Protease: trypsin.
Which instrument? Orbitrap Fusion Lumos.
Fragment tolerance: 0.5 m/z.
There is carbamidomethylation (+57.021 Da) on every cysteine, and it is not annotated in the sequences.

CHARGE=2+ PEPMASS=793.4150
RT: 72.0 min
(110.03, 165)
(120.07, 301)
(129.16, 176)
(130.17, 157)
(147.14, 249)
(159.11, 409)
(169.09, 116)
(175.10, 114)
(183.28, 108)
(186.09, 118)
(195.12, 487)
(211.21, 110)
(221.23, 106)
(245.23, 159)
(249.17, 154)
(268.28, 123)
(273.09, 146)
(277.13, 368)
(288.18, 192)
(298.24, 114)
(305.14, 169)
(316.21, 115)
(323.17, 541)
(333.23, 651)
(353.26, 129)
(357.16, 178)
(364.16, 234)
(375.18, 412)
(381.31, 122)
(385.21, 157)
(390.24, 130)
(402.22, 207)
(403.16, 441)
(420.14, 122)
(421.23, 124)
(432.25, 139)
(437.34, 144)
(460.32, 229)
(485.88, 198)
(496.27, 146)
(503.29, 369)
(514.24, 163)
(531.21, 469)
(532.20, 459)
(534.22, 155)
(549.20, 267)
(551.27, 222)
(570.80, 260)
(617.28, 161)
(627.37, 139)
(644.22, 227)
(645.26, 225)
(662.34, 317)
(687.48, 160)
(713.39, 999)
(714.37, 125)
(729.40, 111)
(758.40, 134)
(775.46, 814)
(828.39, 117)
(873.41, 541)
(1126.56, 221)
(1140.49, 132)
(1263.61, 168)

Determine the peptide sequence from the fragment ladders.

Converting the precursor at m/z 793.4150 (2+) to neutral mass gives 1584.815 Da.

y ladder, starting at 19.018 for water plus a proton, read from the C-terminus:
y1 147.14: +128.12 = K/Q
y2 333.23: +186.09 = W
y4 503.29: +170.06 = tentatively A + V, or G + L/I, order unknown
y6 713.39: +210.10 = tentatively L/I + P, order unknown
y7 828.39: +115.00 = D
y(n) 1126.56: +298.17 = an unresolved gap
y(n) 1263.61: +137.05 = H
Interval from the last y ion to the full peptide (MH+): 322.21 = an unresolved gap

Here is the b series, read from the N-terminus and starting from a proton (1.007):
b2 195.12: +194.11 = tentatively G + H, or P + P, order unknown
b3 323.17: +128.05 = K/Q
b4 460.32: +137.15 = H
b5 531.21: +70.89 = A
b6 645.26: +114.05 = N
b7 758.40: +113.14 = L/I
b8 873.41: +115.01 = D
b(n) 1140.49: +267.08 = an unresolved gap
What remains between the final b ion and the whole peptide (MH+, less water)? 427.32 = an unresolved gap

From b 1140.49, y 503.29 and the neutral mass: 56.95 = G
From b 1140.49, y 333.23 and the neutral mass: 113.11 = L/I

From these steps alone: <gap 194.11>(K/Q)HANLD<gap 210.10>GLW(K/Q). I and L are not distinguished.

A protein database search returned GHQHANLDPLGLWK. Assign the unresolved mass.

194.11 Da is GH, whose residues add up to 194.080.
210.10 Da is PL, whose residues add up to 210.137.
Peptide mass: 1584.816 Da (calculated).

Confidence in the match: 99%
Assignments:
m/z 110.03: imm H
m/z 129.16: y1-18
m/z 147.14: y1
m/z 159.11: imm W
m/z 195.12: b2
m/z 305.14: b3-18
m/z 316.21: y2-17
m/z 323.17: b3
m/z 333.23: y2
m/z 432.25: a4
m/z 437.34: b8^2
m/z 460.32: b4
m/z 485.88: b9^2
m/z 503.29: y4
m/z 514.24: b5-17
m/z 531.21: b5
m/z 570.80: b11^2
m/z 617.28: a6
m/z 627.37: b6-18 or b12^2
m/z 645.26: b6
m/z 713.39: y6
m/z 714.37: y6+i
m/z 758.40: b7
m/z 828.39: y7
m/z 873.41: b8
m/z 1126.56: y10
m/z 1140.49: b11
m/z 1263.61: y11